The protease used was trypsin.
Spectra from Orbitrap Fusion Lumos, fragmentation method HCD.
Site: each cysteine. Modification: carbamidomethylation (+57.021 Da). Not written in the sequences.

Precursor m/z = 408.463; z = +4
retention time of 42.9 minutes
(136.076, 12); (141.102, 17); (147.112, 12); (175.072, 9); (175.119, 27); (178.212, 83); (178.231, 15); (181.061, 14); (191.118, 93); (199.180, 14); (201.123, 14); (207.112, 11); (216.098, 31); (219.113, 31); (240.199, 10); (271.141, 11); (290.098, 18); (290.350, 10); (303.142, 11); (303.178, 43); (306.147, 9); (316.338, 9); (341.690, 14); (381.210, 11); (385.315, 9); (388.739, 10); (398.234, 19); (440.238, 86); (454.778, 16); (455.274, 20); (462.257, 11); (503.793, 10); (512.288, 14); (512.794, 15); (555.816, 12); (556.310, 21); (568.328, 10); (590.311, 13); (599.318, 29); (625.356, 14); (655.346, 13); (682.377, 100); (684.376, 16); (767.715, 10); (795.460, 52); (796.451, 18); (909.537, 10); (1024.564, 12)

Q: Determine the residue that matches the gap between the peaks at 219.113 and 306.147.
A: Between the peaks lies a gap of 87.034, matching serine (S), for which the residue mass is 87.032.

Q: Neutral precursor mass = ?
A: Mass (neutral) 1629.823 Da, computed as (m/z − 1.00728) × 4.

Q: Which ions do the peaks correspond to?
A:
175.119	y1
303.178	y2
440.238	y3
682.377	y4
341.690	y4²⁺
795.460	y5
398.234	y5²⁺
454.778	y6²⁺
512.288	y7²⁺
599.318	y9²⁺
219.113	b2
306.147	b3
590.311	y9-H2O²⁺
191.118	a2
175.072	int. SS
216.098	int. SQ
290.098	int. SSD
512.794	y7²⁺+i

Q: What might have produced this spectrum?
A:
- AFSQSSDLIK(+114.04)HQR [99%]

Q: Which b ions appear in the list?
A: b2 and b3.

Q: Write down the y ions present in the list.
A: y1, y2, y3, y4, y5, y6, y7 and y9.

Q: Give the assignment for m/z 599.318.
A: Identity of m/z 599.318: y9²⁺ - the last 9 residues (SSDLIKHQR), charge 2+.